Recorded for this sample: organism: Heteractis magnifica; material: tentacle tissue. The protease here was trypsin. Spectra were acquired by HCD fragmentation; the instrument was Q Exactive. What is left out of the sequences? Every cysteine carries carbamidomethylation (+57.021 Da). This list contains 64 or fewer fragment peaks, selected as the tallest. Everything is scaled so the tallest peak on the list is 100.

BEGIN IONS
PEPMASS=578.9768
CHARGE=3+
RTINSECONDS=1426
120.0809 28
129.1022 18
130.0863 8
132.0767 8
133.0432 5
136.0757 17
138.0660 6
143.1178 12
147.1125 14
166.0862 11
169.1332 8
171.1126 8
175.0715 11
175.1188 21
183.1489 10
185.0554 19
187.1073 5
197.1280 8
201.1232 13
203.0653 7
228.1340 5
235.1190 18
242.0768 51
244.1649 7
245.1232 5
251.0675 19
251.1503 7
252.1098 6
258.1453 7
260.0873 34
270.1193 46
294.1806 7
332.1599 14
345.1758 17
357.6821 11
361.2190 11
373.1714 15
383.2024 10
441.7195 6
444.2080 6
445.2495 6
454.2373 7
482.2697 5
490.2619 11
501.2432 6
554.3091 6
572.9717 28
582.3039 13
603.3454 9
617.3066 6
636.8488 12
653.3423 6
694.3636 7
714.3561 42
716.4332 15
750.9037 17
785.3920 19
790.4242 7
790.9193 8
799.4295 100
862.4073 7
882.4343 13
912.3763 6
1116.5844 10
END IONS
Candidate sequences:
  HPLDRPSTDLLEVSR (secure)
Modified residues: none
Elemental formula: C74H123N23O25
Theoretical neutral mass: 1733.9060 Da
Bonds covered: 10 of 14
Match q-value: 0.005
Order taken from the database: P6-D9, V13-S14
Matched peaks: 175.1188: y1+, 235.1190: b2+, 245.1232: y2-NH3+, 361.2190: y3+, 482.2697: int. PLDR, 490.2619: y4+, 501.2432: b9-H2O++, 572.9717: parent-H2O+++, 603.3454: y5+, 636.8488: y11++, 694.3636: y12++, 716.4332: y6+, 750.9037: y13++, 790.4242: y14-H2O++, 790.9193: y14-NH3++, 799.4295: y14++, 1116.5844: y10+